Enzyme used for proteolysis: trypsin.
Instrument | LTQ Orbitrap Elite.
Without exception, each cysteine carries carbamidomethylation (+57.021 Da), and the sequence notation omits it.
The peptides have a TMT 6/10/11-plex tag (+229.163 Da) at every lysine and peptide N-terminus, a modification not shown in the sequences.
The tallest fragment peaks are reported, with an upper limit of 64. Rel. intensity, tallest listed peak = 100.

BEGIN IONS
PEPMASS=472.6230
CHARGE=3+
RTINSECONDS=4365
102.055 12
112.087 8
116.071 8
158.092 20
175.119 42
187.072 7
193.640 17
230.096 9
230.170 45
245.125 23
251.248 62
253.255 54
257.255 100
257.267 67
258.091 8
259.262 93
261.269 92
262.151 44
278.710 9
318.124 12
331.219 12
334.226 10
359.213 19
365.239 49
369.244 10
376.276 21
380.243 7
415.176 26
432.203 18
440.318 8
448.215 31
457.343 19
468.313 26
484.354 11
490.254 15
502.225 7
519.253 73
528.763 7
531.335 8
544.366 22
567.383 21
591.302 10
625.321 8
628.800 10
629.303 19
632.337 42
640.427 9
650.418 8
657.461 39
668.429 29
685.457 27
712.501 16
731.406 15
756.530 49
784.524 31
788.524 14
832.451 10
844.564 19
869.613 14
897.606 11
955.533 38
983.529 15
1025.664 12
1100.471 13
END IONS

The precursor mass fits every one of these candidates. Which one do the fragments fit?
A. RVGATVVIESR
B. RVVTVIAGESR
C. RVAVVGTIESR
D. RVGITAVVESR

Pick B, RVVTVIAGESR. b and y ions matched in the spectrum: 4 for A, 12 for B, 4 for C and 5 for D.

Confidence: high
Peak identities: 175.12: y1 +R, 262.15: y2 +S, 448.22: y4 +GE, 519.25: y5 +A, 632.34: y6 +I, 731.41: y7 +V, 832.45: y8 +T, 193.64: b1++ +R, 685.46: b4 +VVT, 784.52: b5 +V, 897.61: b6 +I, 1025.66: b8 +AG, 158.09: y1-NH3, 245.13: y2-NH3, 502.23: y5-NH3, 468.31: b2-NH3, 567.38: b3-NH3, 668.43: b4-NH3, 334.23: b4-H2O++, 457.34: a2, 657.46: a4, 756.53: a5, 869.61: a6, 102.06: E immonium, 112.09: R-NH3 immonium, 230.17: intact tag